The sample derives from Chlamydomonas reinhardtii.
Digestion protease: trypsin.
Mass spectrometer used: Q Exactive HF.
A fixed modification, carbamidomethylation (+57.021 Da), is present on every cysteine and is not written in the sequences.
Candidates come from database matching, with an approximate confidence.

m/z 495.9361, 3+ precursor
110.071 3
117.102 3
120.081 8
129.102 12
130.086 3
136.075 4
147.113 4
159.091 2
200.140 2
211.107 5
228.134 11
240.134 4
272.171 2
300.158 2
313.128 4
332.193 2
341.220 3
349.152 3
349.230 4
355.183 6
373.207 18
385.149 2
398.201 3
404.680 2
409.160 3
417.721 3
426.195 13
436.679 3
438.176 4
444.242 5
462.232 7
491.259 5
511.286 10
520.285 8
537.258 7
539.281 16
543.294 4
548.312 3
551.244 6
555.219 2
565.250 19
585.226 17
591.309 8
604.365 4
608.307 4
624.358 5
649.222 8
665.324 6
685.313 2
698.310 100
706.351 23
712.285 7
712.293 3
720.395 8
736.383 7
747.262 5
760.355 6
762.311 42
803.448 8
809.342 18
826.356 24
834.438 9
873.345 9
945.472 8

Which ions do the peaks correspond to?
* 147.113 = y1
* 373.207 = y3
* 444.242 = y4
* 591.309 = y5
* 706.351 = y6
* 834.438 = y7
* 417.721 = y7 2+
* 240.134 = b2
* 426.195 = b4
* 539.281 = b5
* 129.102 = y1-H2O
* 130.086 = y1-NH3
* 398.201 = a4
* 511.286 = a5
* 462.232 = internal KDFA
* 120.081 = immonium F

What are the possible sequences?
(-17.03)-QKDAIIKDFAPEK
Match probability: 99%

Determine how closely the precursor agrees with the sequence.
The calculated m/z comes out at 495.9364, for an error of -0.7 ppm.

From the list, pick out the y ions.
y1, y3, y4, y5, y6 and y7.